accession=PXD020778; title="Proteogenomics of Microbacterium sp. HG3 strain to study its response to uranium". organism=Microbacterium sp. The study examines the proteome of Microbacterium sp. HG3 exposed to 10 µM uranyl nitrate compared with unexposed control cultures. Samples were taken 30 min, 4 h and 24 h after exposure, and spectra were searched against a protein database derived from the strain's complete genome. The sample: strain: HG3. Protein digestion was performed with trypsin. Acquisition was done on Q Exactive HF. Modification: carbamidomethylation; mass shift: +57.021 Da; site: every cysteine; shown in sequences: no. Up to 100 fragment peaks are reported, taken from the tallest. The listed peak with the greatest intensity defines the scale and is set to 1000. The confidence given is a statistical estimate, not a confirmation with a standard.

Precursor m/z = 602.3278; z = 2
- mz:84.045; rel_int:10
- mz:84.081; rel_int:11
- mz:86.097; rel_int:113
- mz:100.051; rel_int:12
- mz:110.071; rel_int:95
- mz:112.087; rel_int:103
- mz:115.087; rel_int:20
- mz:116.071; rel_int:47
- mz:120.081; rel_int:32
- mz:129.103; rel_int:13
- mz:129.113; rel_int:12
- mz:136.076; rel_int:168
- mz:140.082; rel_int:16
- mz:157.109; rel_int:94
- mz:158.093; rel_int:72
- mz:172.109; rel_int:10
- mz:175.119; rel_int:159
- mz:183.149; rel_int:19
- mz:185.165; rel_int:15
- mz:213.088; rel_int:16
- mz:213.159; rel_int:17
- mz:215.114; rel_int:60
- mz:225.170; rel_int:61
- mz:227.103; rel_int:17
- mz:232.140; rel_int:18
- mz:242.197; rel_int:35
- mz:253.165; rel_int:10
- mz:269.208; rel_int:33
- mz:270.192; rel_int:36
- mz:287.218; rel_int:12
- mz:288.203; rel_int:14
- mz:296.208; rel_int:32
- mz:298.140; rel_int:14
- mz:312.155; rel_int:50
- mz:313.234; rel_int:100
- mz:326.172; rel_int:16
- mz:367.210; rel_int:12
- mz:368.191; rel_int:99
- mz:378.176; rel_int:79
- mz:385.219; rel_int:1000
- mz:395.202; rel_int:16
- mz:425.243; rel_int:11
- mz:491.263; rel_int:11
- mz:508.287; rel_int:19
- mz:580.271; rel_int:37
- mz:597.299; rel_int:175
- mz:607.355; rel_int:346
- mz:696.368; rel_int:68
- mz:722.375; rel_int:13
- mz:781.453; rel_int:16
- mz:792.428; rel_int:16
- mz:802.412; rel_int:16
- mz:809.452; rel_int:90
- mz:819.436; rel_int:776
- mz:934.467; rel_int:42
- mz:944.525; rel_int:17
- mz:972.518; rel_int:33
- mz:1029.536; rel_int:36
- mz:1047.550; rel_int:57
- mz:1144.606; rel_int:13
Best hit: RLDPDVLYGR, confident, 99%
Mods: none
Monoisotopic mass: 1202.6408 Da
Error: +0.2 ppm
Precursor neutral mass: 1202.641 Da
Order not fixed by the main ion series: P4-D5
Annotation:
mz,ion
86.097,L/I immonium
112.087,R-NH3 immonium
129.113,a(1)
136.076,Y immonium
157.109,y(1)-H2O
158.093,y(1)-NH3
175.119,y(1)
185.165,internal-VL-CO
213.088,internal-DP
213.159,internal-VL
215.114,y(2)-NH3
232.140,y(2)
242.197,a(2)
253.165,b(2)-NH3
270.192,b(2)
312.155,internal-PDV
326.172,internal-LDP
367.210,b(3)-H2O
368.191,b(3)-NH3
378.176,y(3)-NH3
385.219,b(3)
395.202,y(3)
491.263,y(4)-NH3
508.287,y(4)
580.271,b(5)-NH3
597.299,b(5)
607.355,y(5)
696.368,b(6)
781.453,a(7)
792.428,b(7)-NH3
802.412,y(7)-NH3
809.452,b(7)
819.436,y(7)
934.467,y(8)
944.525,a(8)
972.518,b(8)
1029.536,b(9)
1047.550,y(9)